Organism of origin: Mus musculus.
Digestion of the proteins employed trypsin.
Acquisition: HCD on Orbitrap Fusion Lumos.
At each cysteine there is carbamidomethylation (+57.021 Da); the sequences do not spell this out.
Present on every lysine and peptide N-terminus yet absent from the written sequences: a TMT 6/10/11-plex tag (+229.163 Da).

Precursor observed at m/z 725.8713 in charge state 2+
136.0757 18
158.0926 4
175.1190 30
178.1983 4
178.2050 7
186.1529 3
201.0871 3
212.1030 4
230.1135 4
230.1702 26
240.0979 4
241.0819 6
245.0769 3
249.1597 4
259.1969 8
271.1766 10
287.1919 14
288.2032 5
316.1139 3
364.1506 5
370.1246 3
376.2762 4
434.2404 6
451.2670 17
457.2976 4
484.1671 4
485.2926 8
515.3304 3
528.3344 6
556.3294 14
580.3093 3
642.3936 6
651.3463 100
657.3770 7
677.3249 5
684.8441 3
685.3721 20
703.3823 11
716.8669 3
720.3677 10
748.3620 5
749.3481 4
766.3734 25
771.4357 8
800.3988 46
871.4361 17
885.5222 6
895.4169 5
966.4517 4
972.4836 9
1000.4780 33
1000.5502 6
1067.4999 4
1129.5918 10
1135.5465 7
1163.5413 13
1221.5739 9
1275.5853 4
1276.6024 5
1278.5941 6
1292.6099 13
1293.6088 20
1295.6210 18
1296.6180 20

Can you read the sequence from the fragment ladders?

The precursor at m/z 725.8713 with charge 2+ has a neutral mass of 1449.728 Da.

y series, read from the C-terminus, starting from water plus a proton (19.018):
y1 175.1190: +156.1012 = R
y2 288.2032: +113.0842 = L/I
y3 451.2670: +163.0638 = Y
y4 580.3093: +129.0423 = E
y5 651.3463: +71.0370 = A
y6 766.3734: +115.0271 = perhaps D
y7 895.4169: +129.0435 = E
y8 966.4517: +71.0348 = A
y9 1067.4999: +101.0482 = T
End of the y ladder to MH+: 383.24 = a gap that could be G + P, after taking off the terminal +229.16

b-ion series, N-terminus onward, starting at 1.007 (a proton):
b1 287.1919: +286.1846 = G with the terminal +229.16
b3 485.2926: +198.1007 = a gap that could be P + T
b4 556.3294: +71.0368 = A
b5 685.3721: +129.0427 = E
b6 800.3988: +115.0267 = perhaps D
b7 871.4361: +71.0373 = A
b8 1000.4780: +129.0419 = E
b9 1163.5413: +163.0633 = Y
Step from the final b ion to the whole peptide (MH+ - H2O): 269.18 = a gap that could be L/I + R

Joining the ladders at b 287.1919 and y 1067.4999: 97.05 = P

The steps fix GPTAE[115.0267 Da]AEYLR, where a mass stands for residues that they leave open. Any L could be I.

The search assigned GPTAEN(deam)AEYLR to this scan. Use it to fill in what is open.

N(deam) accounts for the 115.0267 gap (calc. 115.027).
The whole peptide comes to 1449.730 Da, against 1449.728 measured.

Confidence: 99%
Fragment assignments:
immonium Y 136.08
y1-NH3 158.09
y1 175.12
internal AE 201.09
intact tag 230.17
internal EN(deam) 245.08
a1 259.20
y2-NH3 271.18
b1 287.19
y2 288.20
internal AEN(deam) 316.11
internal AEY 364.15
y3-NH3 434.24
y3 451.27
a3 457.30
b3 485.29
a4 528.33
b4 556.33
y4 580.31
y5 651.35
a5 657.38
b5 685.37
p-H2O^2+ 716.87
y6-H2O 748.36
y6-NH3 749.35
y6 766.37
b6 800.40
b7 871.44
y7 895.42
y8 966.45
a8 972.48
b8 1000.48
y9 1067.50
a9 1135.55
b9 1163.54